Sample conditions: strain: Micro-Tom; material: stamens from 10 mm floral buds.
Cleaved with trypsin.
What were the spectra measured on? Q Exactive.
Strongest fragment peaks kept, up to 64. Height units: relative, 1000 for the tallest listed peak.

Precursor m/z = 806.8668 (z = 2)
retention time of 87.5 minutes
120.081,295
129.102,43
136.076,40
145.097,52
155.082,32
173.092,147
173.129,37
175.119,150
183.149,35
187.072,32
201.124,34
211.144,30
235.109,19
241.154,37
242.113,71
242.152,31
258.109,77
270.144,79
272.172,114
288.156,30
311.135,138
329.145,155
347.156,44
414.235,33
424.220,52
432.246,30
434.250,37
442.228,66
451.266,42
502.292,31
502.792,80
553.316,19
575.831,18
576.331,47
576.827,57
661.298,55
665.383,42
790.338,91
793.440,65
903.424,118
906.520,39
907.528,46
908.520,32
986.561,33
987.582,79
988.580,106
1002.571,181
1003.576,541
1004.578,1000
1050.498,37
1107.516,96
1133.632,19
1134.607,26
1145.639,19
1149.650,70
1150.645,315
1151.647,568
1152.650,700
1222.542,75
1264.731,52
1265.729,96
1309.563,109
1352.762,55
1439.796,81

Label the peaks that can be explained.
175.12 -> y1 +R; 272.17 -> y2 +P; 661.30 -> y5 +EME; 790.34 -> y6 +E; 903.42 -> y7 +L; 1050.50 -> y8 +F; 1107.52 -> y9 +G; 1222.54 -> y10 +D; 1309.56 -> y11 +S; 129.10 -> a2; 120.08 -> imm F

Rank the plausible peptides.
* VGFSDGFLEEMEPR	99%